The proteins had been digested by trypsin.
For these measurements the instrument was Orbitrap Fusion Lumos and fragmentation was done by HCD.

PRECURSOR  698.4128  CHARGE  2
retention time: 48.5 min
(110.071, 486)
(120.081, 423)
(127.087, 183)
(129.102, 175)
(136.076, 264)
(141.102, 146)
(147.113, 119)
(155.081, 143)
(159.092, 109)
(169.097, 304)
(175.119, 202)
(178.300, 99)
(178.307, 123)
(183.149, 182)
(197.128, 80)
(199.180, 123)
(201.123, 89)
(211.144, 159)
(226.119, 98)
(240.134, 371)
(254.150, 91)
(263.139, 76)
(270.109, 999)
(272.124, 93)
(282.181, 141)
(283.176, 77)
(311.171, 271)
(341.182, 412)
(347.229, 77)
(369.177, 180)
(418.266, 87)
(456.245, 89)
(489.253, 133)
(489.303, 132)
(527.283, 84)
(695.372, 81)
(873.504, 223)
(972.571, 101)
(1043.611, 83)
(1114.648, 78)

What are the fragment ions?
| m/z | ion |
|---|---|
| 129.102 | y1-H2O |
| 147.113 | y1 |
| 183.149 | a2 |
| 211.144 | b2 |
| 282.181 | b3 |
| 347.229 | y3 |
| 418.266 | y4 |
| 489.303 | y5 |
| 695.372 | b8 |
| 873.504 | y9 |
| 972.571 | y10 |
| 1043.611 | y11 |
| 1114.648 | y12 |

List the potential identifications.
LPAAAVGDIVAATVK [firm]

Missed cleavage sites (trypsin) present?
There are none.

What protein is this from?
Large ribosomal subunit protein uL14 (O3P69_015865, A0AAW0T914), residues 52 to 66 (not unique: other genes encoding it, 1).

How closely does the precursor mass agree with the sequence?
The mass error is -1.6 ppm, as the calculated m/z is 698.4139.